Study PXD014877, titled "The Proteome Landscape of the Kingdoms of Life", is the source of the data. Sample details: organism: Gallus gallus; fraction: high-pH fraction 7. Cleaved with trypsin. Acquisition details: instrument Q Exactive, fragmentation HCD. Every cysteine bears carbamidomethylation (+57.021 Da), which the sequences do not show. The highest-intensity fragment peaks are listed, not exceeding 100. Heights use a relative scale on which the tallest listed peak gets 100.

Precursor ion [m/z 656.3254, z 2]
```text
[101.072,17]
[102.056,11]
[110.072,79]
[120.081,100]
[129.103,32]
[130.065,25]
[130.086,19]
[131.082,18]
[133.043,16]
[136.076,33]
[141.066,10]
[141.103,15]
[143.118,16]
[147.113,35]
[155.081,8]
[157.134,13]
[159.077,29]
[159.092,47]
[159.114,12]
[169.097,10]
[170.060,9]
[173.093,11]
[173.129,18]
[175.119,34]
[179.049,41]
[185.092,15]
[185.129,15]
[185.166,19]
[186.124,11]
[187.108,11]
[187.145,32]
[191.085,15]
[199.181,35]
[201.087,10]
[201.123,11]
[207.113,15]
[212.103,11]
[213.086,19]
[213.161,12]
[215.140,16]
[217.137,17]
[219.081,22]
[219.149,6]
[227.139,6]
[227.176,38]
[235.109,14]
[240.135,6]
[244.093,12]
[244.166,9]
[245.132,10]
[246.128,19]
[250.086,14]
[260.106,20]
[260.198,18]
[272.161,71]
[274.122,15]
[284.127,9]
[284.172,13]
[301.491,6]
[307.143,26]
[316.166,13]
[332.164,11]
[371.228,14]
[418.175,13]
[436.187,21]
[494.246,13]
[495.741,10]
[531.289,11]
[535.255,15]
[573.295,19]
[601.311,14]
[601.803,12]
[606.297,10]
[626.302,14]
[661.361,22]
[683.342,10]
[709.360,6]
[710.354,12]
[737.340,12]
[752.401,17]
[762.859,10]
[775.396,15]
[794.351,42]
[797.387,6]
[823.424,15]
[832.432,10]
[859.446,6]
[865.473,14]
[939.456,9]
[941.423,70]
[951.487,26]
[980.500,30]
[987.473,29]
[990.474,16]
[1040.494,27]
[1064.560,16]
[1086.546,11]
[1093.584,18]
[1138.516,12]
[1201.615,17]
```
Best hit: SAIVFGMAVECK - 99%
Modifications: only the fixed ones | Chemical formula: C57H94N14O17S2 | Mass error: -0.0 ppm | Bond coverage: 10 of 11 | Cleavage: one end was not made by the enzyme | Stretches of unproven order: S1-A2
What each peak is: 102.056 (imm E); 120.081 (imm F); 129.103 (y1-H2O); 130.086 (y1-NH3); 131.082 (a2); 133.043 (imm C(cam)); 141.066 (b2-H2O); 147.113 (y1); 159.077 (b2); 244.166 (a3); 260.106 (int GMA); 272.161 (b3); 307.143 (y2); 371.228 (b4); 418.175 (y3-H2O); 436.187 (y3); 535.255 (y4); 606.297 (y5); 737.340 (y6); 794.351 (y7); 941.423 (y8); 1040.494 (y9)